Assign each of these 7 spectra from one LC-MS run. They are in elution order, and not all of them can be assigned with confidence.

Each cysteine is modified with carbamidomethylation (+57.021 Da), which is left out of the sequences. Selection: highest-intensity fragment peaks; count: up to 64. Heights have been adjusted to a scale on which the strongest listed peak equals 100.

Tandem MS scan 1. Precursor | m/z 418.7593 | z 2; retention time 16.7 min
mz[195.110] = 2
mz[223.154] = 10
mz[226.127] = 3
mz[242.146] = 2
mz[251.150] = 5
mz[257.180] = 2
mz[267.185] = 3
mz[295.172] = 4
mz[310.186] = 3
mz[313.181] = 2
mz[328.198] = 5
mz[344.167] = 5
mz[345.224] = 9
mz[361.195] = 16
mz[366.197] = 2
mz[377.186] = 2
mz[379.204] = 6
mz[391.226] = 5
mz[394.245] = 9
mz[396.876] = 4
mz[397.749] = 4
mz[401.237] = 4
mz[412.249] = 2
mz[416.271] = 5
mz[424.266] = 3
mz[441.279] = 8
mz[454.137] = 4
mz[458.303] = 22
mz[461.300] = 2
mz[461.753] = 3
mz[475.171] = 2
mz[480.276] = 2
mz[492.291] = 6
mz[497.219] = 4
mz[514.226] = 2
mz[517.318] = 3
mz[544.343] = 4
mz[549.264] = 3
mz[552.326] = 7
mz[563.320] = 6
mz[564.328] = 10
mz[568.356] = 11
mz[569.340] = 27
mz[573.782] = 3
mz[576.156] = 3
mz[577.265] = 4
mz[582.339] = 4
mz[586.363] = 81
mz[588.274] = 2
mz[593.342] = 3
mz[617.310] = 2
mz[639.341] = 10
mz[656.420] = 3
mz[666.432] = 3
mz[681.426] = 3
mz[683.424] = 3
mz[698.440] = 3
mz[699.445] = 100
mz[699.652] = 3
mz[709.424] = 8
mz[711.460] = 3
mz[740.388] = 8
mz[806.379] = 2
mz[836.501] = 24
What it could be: unidentified
Precursor neutral mass: 835.504 Da

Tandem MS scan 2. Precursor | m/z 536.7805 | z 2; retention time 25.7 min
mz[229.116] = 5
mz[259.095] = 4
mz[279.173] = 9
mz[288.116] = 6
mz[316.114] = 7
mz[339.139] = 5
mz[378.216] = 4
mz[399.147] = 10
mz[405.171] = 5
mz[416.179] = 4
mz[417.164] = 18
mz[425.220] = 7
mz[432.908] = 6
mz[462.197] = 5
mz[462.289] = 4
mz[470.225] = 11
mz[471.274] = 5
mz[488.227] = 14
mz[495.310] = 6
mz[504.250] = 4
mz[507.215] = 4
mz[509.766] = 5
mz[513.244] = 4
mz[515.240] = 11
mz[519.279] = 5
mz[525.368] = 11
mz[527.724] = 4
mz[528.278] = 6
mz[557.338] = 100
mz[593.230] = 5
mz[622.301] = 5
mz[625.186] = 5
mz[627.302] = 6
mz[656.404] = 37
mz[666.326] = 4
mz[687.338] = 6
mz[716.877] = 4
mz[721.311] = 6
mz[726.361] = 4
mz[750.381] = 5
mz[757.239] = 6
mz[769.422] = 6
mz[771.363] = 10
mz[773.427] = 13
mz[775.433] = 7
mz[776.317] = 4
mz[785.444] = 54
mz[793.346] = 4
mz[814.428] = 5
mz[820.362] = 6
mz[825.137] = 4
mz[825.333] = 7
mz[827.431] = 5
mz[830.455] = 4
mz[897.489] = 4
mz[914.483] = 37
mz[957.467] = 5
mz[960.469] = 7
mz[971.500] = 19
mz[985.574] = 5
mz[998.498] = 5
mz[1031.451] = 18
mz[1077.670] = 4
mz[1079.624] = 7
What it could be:
* TGEEVPITAR: 98%
Mods: none
Calculated monoisotopic mass: 1071.5560 Da
Backbone bonds with an ion: 6 of 9
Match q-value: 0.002
Precursor neutral mass: 1071.546 Da
Marked peaks:
- y5, 557.338
- y5(2+), 279.173
- y6, 656.404
- y7, 785.444
- y8, 914.483
- y9, 971.500
- b3, 288.116
- b4, 417.164
- b7, 726.361
- b4-H2O, 399.147
- precursor-NH3(2+), 528.278
- internal EV, 229.116
- internal GEE, 316.114

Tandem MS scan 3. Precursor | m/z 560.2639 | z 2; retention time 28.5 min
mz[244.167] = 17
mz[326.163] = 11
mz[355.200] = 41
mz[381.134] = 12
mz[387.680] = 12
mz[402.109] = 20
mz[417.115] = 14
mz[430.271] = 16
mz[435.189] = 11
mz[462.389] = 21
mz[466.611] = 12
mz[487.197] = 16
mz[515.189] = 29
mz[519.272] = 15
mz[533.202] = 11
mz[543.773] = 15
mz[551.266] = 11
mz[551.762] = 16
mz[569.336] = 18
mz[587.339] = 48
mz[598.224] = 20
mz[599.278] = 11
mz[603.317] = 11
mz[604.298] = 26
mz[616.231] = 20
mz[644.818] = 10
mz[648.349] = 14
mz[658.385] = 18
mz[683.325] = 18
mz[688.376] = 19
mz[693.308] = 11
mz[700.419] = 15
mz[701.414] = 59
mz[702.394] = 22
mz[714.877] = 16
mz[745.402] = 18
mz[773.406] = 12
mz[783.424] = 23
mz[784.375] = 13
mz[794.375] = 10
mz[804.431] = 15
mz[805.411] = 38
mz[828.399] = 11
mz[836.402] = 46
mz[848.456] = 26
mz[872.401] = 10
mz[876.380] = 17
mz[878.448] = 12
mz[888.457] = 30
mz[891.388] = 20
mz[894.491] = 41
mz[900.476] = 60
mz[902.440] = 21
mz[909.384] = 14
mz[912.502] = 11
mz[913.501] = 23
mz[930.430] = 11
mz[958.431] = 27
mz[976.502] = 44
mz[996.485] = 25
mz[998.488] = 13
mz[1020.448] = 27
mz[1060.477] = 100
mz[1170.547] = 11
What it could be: not identified
Precursor neutral mass: 1118.513 Da

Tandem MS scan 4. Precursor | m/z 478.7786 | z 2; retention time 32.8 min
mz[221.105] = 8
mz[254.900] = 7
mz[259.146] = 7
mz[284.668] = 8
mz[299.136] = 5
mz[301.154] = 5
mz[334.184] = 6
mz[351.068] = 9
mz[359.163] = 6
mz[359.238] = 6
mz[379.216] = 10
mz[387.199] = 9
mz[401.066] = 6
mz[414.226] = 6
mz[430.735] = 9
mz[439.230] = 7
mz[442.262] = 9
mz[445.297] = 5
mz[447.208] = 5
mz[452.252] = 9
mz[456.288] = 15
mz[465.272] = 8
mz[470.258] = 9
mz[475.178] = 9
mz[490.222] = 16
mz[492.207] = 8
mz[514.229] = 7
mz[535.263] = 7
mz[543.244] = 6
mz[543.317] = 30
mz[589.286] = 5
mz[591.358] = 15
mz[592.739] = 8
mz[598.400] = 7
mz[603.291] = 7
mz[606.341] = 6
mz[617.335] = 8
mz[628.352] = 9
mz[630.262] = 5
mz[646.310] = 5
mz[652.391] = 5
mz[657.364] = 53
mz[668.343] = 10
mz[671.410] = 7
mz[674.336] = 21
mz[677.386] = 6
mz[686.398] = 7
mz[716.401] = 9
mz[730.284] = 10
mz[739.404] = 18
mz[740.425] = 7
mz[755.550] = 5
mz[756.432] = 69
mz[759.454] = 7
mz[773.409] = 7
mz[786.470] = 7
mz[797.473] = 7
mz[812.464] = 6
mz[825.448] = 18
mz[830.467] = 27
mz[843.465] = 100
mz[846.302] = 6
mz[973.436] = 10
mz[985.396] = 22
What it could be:
* LSVNSPIAR: 95%
Mods: none
Calculated monoisotopic mass: 955.5451 Da
Backbone bonds with an ion: 6 of 8
Precursor neutral mass: 955.543 Da
Marked peaks:
- y3, 359.238
- y4, 456.288
- y5, 543.317
- y6, 657.364
- y7, 756.432
- y8, 843.465
- y7-NH3, 739.404
- y8-H2O, 825.448
- internal NSP, 299.136

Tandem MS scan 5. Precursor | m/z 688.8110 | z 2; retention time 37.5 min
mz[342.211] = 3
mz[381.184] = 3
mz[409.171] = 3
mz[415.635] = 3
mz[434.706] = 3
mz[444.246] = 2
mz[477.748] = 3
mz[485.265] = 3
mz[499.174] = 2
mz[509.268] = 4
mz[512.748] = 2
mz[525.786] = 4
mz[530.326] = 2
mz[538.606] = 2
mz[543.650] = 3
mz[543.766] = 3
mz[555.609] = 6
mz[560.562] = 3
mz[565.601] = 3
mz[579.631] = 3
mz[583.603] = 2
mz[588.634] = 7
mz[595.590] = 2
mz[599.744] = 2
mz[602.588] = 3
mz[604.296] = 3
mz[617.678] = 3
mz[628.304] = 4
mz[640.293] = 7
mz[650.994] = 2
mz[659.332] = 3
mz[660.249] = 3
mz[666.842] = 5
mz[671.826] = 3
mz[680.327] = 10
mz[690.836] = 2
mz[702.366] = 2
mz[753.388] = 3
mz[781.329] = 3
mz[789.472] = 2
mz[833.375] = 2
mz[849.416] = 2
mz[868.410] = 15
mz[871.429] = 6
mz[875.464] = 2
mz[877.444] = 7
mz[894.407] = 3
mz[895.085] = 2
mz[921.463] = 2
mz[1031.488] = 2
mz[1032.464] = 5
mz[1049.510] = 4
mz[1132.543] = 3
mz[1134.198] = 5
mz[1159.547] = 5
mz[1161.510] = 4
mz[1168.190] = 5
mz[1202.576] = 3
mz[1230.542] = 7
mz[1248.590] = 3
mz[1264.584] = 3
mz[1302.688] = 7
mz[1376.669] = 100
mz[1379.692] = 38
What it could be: no reliable match
Precursor neutral mass: 1375.607 Da

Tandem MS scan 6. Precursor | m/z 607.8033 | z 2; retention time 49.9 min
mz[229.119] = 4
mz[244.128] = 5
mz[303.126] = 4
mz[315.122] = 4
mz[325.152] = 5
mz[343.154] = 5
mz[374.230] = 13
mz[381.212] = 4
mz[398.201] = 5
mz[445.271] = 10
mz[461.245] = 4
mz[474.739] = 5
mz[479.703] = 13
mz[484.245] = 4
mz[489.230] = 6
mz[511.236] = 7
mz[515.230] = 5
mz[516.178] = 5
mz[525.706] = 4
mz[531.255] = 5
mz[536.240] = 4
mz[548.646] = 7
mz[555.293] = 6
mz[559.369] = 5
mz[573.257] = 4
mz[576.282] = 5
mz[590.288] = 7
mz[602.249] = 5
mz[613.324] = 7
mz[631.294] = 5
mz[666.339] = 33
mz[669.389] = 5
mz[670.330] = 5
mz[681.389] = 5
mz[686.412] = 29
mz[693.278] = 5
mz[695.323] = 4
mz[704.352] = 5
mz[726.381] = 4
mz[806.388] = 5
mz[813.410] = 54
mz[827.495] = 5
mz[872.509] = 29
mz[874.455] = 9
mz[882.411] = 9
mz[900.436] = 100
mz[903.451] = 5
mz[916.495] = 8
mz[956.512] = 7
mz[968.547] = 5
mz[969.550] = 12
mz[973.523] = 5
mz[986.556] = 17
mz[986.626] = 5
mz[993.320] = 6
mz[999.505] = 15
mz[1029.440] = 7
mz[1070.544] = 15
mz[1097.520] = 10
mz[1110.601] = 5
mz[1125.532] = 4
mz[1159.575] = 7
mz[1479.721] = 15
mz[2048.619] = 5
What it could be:
* GSAVSFGEYGLK: 90%
Mods: none
Calculated monoisotopic mass: 1213.5979 Da
Backbone bonds with an ion: 5 of 11
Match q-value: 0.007
Precursor neutral mass: 1213.592 Da
Marked peaks:
- y6, 666.339
- y7, 813.410
- y8, 900.436
- y9, 999.505
- y10, 1070.544
- y7-H2O(2+), 398.201
- b6-H2O, 531.255

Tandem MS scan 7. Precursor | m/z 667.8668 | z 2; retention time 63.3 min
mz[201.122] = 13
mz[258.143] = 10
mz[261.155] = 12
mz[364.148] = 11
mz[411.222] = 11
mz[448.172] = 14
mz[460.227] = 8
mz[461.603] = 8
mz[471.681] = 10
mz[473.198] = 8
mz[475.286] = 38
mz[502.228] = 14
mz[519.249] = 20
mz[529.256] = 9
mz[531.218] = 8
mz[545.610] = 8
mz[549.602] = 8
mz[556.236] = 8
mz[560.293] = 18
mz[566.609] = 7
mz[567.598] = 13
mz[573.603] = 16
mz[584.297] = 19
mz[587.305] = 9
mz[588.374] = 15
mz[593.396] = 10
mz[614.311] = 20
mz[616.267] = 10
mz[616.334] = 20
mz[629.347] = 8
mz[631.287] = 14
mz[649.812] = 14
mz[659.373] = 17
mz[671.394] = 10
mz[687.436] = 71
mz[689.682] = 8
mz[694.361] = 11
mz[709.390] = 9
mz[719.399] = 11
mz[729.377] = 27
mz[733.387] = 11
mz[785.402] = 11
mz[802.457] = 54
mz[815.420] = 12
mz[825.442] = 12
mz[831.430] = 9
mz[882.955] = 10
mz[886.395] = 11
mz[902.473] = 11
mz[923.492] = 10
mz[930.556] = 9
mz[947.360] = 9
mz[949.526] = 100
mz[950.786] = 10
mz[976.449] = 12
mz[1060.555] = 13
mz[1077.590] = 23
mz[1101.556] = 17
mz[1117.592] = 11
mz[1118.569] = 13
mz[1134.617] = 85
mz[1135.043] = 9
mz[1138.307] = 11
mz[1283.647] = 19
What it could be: no peptide assigned
Precursor neutral mass: 1333.719 Da

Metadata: The enzyme used for digestion was trypsin. The experiment used timsTOF Pro as its mass spectrometer.